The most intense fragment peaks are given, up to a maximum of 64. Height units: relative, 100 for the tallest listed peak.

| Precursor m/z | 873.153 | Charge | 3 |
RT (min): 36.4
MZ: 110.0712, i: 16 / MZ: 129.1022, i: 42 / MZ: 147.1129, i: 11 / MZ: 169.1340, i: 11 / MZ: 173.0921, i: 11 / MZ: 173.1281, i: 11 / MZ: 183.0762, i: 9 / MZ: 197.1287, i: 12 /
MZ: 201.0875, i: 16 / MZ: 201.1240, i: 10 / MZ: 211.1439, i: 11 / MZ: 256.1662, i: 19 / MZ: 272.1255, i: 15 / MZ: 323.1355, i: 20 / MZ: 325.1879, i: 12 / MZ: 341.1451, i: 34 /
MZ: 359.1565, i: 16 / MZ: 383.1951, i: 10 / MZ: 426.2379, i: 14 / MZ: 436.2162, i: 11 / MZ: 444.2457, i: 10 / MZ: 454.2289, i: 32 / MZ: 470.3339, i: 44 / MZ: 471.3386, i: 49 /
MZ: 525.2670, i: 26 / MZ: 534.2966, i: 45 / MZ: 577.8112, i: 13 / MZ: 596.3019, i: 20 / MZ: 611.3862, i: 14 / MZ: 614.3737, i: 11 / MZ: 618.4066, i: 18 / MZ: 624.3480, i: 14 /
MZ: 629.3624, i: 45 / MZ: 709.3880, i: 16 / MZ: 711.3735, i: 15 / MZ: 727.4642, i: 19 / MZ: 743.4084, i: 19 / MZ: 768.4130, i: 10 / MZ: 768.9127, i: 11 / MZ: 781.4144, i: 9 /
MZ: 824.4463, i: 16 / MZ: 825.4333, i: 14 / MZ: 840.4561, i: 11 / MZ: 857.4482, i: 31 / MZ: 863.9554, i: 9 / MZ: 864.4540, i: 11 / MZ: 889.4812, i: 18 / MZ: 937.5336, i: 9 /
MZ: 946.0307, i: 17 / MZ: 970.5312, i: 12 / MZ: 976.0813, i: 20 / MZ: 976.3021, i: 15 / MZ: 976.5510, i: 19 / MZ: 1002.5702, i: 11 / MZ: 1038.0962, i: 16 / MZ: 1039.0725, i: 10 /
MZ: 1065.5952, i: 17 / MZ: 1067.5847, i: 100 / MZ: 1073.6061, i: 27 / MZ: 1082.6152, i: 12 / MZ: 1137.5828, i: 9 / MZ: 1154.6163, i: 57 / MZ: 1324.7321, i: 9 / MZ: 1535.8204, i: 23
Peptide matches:
- EAASIAALIKNPNGLSPLNNPASNLK: high, 99%
Mods: none
Monoisotopic mass: 2616.4235 Da
Protein match: Glycosyl transferase family 51 (Amuc_2122, B2UPQ3)
Position in protein: 224-249
Protein's organism: Akkermansia muciniphila
Precursor neutral mass: 2616.437 Da
What each peak is: [(147.11, "y1"), (629.36, "y6"), (743.41, "y7"), (857.45, "y8"), (970.53, "y9"), (1067.58, "y10"), (534.30, "y10++"), (1154.62, "y11"), (577.81, "y11++"), (1324.73, "y13"), (1535.82, "y15"), (768.41, "y15++"), (825.43, "y16++"), (889.48, "y17++"), (946.03, "y18++"), (1002.57, "y19++"), (1073.61, "y21++"), (201.09, "b2"), (272.13, "b3"), (359.16, "b4"), (1082.62, "b11"), (129.10, "y1-H2O"), (444.25, "y4-NH3"), (1137.58, "y11-NH3"), (711.37, "y14-NH3++"), (183.08, "b2-H2O"), (341.15, "b4-H2O"), (454.23, "b5-H2O"), (525.27, "b6-H2O"), (596.30, "b7-H2O"), (709.39, "b8-H2O"), (1065.60, "b11-NH3"), (173.09, "a2"), (173.13, "int. SI-CO"), (201.12, "int. SI"), (211.14, "int. PL"), (256.17, "int. IAA"), (325.19, "int. PLN"), (768.91, "y15++ M+1")]

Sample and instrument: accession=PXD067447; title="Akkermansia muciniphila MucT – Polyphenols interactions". This one is from Akkermansia muciniphila ATCC BAA-835. Recorded for this sample: strain: MucT (ATCC BAA-835); material: cells; medium: basal medium; treatment: vehicle control; time: 21 h. The sample was digested using trypsin. Fragmentation: HCD; instrument: Orbitrap Exploris 480.